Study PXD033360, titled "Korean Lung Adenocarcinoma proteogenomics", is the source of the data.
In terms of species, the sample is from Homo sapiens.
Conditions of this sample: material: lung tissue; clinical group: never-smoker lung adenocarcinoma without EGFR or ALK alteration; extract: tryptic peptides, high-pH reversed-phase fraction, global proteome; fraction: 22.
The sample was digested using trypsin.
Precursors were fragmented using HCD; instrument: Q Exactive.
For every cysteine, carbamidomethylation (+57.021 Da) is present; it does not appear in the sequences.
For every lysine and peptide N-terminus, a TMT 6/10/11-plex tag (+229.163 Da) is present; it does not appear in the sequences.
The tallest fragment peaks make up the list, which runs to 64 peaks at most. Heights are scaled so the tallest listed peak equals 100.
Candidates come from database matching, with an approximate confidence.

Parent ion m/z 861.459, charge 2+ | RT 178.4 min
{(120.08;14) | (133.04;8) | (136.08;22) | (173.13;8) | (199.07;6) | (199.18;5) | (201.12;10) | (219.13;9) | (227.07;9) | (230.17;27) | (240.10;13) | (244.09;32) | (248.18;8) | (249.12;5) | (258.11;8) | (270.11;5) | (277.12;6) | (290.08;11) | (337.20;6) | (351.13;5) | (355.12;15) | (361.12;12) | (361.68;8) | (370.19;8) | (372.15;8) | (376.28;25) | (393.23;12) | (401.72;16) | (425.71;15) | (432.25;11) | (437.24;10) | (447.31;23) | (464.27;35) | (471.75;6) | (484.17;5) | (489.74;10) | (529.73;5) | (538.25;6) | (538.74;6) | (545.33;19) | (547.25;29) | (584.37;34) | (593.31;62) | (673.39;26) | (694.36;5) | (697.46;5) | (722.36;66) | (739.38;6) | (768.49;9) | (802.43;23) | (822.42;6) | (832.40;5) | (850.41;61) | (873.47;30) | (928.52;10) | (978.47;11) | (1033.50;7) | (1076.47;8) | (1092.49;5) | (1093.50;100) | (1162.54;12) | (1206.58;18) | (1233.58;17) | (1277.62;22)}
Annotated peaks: y(2) +SI = 219.13, b(1) +Y = 393.23, b(2) +A = 464.27, b(3) +E = 593.31, b(4) +E = 722.36, b(5) +Q = 850.41, b(6) +Q = 978.47, b(7) +D = 1093.50, b(8) +L = 1206.58, b(9) +A = 1277.62, y(2)-H2O = 201.12, b(5)-H2O = 832.40, b(7)-NH3 = 1076.47, a(4) = 694.36, a(5) = 822.42, int(EQ-H2O) = 240.10, int(QD) = 244.09, int(EQ) = 258.11, int(QQD) = 372.15, imm. Y = 136.08, intact tag = 230.17
Hits: {"YAEEQQDLALLSI": "confident, 99%"}
Calculated monoisotopic mass: 1720.9086 Da; Observed mass: 1720.903 Da; Order not shown by the fragments: S12-I13